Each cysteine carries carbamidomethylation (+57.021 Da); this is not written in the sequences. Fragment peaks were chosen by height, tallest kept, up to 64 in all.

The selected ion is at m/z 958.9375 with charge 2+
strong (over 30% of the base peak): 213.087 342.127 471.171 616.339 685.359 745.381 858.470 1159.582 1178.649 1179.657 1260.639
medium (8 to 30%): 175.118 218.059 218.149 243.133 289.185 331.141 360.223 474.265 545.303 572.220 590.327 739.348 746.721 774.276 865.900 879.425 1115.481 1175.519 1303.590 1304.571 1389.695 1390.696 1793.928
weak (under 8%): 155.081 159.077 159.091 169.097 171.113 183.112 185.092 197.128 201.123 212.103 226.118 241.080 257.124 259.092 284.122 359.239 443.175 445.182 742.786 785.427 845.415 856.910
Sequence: DAPDEETSDVLEAANAAAK
Reliability: almost certain
Calculated monoisotopic mass: 1915.8647 Da
Mass error: -2.2 ppm
Backbone bonds with an ion: 12 of 18
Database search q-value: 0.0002
Neutral mass: 1915.860 Da
Residues the ladder does not order: D1-A2, D4-E6, S8-V10, A18-K19
Fragment ions: a2 (159.077), y2-NH3 (201.123), y2 (218.149), int. AAN (257.124), b3 (284.122), y3 (289.185), int. PDE (342.127), y4 (360.223), int. PDEE (471.171), y5 (474.265), y6 (545.303), int. PDEET (572.220), y7 (616.339), y8 (745.381), y9 (858.470), y17++ (865.900), y12 (1159.582), y13 (1260.639)
Probable co-eluting peptide: CGINYQPPTVVPGGDLAR/2 at m/z 957.48, with y1 (175.118), b2 (218.059), b3 (331.141), y3 (359.239), b4 (445.182), y7 (685.359), y12 (1178.649)

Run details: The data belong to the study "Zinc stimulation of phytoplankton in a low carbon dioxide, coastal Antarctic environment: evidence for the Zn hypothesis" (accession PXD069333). Shipboard incubation experiments with natural coastal Antarctic phytoplankton communities tested whether zinc, iron and vitamin B12 limit growth. Seawater was amended with iron, zinc, B12, combinations, or the iron chelator desferrioxamine B, and the biomass was analysed by metaproteomics to detect zinc and iron stress proteins. Sample conditions: organism: marine phytoplankton community (marine metagenome); material: seawater particulate biomass on GFF filter; setting: coastal Antarctic surface ocean, shipboard incubation. Proteins were subjected to digestion with trypsin. Instrument used: Orbitrap Fusion.